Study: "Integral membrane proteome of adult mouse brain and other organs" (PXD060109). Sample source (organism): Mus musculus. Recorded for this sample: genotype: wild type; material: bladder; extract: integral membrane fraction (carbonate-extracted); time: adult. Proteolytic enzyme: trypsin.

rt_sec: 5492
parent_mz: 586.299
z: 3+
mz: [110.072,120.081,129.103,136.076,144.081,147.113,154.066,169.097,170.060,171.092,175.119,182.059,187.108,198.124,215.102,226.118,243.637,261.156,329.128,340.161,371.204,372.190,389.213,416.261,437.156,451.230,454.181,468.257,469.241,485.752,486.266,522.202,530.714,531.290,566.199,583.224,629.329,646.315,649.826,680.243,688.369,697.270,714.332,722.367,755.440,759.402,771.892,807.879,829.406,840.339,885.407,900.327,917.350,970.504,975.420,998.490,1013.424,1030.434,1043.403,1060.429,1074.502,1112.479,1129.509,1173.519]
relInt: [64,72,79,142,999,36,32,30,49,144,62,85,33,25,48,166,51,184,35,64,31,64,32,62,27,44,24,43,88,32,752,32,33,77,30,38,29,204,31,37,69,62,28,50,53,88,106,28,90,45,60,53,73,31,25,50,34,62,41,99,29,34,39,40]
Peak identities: 175.119: y1, 187.108: a2, 215.102: b2, 416.261: y3, 531.290: y4, 629.329: y10^2+, 646.315: y5, 722.367: y11^2+, 759.402: y6, 771.892: y12^2+, 829.406: y13^2+, 885.407: b7, 998.490: b8
Interpretation: VDVE(+57.02)RDNLIDDLQR
Match probability: 65%
Other possibilities: VDVERD(+57.02)NLIDDLQR (5%)
These differ only in where the modification sits.
Observed mass: 1755.875 Da